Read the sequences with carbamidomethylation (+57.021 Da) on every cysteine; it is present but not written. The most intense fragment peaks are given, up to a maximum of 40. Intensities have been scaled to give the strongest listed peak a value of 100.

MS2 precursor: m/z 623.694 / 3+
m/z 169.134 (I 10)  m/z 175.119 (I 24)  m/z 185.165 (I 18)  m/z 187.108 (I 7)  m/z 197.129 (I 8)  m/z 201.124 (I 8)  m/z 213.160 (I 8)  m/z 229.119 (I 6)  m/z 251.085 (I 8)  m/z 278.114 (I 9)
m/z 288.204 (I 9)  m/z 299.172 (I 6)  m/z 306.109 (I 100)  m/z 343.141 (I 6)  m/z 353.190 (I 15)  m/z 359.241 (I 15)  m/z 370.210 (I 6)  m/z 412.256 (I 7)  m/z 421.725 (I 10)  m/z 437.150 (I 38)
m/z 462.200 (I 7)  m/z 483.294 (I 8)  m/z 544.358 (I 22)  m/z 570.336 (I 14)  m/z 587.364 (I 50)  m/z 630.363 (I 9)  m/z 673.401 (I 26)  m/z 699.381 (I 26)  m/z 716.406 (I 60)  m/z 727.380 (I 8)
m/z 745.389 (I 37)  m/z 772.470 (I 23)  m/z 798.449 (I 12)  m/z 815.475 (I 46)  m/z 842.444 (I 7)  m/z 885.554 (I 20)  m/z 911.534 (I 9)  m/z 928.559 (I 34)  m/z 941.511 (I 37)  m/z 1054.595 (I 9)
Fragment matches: 175.119 = y1, 288.204 = y2, 359.241 = y3, 587.364 = y5, 716.406 = y6, 815.475 = y7, 928.559 = y8, 412.256 = b4, 483.294 = b5, 630.363 = b6, 745.389 = b7, 842.444 = b8, 941.511 = b9, 1054.595 = b10, 570.336 = y5-NH3, 699.381 = y6-NH3, 798.449 = y7-NH3, 911.534 = y8-NH3, 727.380 = b7-H2O, 169.134 = PV-CO internal, 185.165 = VL-CO internal, 197.129 = PV internal, 201.124 = VE-CO internal, 213.160 = VL internal, 229.119 = VE internal, 299.172 = GIQ internal, 370.210 = GIQA internal, 462.200 = QAFD internal
Match: LGIQAFDPVLVEGK(carb)AIR - probable
Explained intensity: 64%
Protein: DNA-directed RNA polymerase subunit beta' (rpoC, A0A0S4KU45)
Protein's organism: Candidatus Nitrospira
Measured neutral mass: 1868.060 Da
Order not fixed by the main ion series: L1-Q4, G13-K14

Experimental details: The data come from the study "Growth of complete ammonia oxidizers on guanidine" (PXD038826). Organism: Candidatus Nitrospira inopinata. The digesting enzyme was trypsin. These are HCD spectra acquired on Q Exactive HF.